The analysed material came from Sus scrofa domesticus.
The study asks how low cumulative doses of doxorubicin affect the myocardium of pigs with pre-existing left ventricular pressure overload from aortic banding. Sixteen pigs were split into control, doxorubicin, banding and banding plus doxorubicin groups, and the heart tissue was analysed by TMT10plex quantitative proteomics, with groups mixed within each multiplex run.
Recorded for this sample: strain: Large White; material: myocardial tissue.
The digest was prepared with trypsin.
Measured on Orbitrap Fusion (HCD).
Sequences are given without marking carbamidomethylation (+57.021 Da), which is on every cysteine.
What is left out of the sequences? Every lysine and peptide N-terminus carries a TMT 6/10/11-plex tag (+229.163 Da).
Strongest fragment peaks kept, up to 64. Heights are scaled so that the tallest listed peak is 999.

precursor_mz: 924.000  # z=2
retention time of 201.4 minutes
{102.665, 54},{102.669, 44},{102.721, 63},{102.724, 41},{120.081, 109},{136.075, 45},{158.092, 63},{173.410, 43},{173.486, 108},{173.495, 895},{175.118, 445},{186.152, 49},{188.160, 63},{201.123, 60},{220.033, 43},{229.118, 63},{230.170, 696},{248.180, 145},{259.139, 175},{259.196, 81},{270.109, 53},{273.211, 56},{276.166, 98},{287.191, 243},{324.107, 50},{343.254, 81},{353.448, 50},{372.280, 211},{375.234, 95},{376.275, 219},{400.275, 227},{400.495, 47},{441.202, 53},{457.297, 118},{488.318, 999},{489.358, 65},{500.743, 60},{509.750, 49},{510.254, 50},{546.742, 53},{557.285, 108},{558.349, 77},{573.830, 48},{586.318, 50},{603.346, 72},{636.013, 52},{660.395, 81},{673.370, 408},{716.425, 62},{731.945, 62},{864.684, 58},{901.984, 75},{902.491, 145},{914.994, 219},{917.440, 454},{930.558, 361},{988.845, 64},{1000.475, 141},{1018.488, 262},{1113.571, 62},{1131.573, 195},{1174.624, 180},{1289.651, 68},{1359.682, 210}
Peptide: GLGTDEDTIIDIVTR, almost certain
Formula: C76[13C]4H136N19[15N]O29
Theoretical neutral mass: 1845.9887 Da
Matched intensity: 65%
Cleavages seen: 13 of 14
Peaks accounted for: 488.32 [y4] | 230.17 [intact tag] | 917.44 [b7] | 175.12 [y1] | 673.37 [b5] | 930.56 [y8] | 1018.49 [b8] | 287.19 [b1] | 400.28 [b2] | 914.99 [parent-H2O++] | 372.28 [a2] | 1359.68 [b11] | 1131.57 [b9] | 1174.62 [y10] | 259.14 [y2-NH3] | 1000.48 [b8-H2O] | 457.30 [b3] | 276.17 [y2] | 375.23 [y3] | 259.20 [a1] | 558.35 [b4] | 603.35 [y5] | 1289.65 [y11] | 229.12 [internal-ID] | 158.09 [y1-NH3] | 716.43 [y6] | 201.12 [internal-VT] | 586.32 [y5-NH3]